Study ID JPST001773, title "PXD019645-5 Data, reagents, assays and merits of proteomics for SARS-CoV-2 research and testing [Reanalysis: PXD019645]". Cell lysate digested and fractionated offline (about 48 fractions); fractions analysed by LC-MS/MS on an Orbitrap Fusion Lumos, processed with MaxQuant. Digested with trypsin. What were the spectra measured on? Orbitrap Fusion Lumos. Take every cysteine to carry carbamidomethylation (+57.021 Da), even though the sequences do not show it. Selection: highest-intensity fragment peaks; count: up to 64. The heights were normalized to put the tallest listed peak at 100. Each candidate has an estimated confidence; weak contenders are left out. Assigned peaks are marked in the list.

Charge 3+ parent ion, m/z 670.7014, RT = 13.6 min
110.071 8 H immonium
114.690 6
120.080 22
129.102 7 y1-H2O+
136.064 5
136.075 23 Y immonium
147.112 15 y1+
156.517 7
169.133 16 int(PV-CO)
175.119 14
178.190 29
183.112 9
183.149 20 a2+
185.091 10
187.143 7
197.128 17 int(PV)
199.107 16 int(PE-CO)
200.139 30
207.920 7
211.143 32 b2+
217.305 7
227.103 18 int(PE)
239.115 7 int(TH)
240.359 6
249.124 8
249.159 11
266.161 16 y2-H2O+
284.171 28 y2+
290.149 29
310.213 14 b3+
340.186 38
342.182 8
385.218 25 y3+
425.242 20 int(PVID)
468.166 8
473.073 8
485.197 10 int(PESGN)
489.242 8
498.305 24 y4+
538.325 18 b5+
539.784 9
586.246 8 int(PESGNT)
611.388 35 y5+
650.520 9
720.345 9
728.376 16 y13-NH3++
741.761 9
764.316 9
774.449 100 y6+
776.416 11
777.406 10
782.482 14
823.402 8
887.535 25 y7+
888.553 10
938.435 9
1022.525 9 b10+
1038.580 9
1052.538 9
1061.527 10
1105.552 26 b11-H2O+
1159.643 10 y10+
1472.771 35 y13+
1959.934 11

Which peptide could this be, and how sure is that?
LPVIDPESGNTLYILTHK
Confidence in the match: very high
Other contenders: none

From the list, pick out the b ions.
b2, b3, b5 and b10.

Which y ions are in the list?
y1, y2, y3, y4, y5, y6, y7, y10 and y13.

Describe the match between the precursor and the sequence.
Against the calculated m/z of 670.7017, the error is -0.5 ppm.